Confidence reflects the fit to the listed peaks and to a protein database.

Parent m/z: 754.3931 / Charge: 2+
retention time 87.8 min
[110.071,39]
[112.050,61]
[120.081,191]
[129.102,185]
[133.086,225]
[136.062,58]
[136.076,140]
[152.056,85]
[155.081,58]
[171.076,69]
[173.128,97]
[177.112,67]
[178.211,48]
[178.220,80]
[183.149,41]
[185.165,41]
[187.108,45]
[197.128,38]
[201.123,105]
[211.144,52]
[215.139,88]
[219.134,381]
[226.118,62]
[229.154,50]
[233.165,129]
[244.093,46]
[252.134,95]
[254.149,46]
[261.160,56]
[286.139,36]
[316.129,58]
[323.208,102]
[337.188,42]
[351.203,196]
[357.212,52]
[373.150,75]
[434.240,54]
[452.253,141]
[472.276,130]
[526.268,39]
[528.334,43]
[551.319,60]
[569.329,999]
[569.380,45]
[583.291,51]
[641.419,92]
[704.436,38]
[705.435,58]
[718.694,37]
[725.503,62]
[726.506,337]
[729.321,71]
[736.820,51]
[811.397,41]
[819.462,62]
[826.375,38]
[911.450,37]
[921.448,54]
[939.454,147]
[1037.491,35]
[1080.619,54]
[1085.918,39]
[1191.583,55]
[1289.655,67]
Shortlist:
1. WEGIDQPLPPGVTV, very strong, 99%
Molecular formula: C70H106N16O21 | Calculated mass: 1506.7718 Da | Share of listed intensity explained: 45% | Observed mass: 1506.772 Da
Peak labels:
- 201.123: y2-H2O
- 219.134: y2
- 252.134: internal PPG
- 254.149: internal PGV
- 286.139: internal GID
- 316.129: b2
- 351.203: internal PPGV
- 357.212: y4-H2O
- 373.150: b3
- 452.253: internal PPGVT
- 472.276: y5
- 551.319: y6-H2O
- 569.329: y6
- 729.321: b6
- 826.375: b7
- 921.448: b8-H2O
- 939.454: b8
- 1289.655: b12

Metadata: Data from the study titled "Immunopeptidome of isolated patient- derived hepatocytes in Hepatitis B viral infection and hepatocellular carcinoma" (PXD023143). The sample was prepared from Homo sapiens. Recorded for this sample: extract: HLA-I bound peptides (immunoprecipitation). Digestion: none; peptides measured without protease treatment. For these measurements the instrument was Orbitrap Fusion Lumos and fragmentation was done by HCD.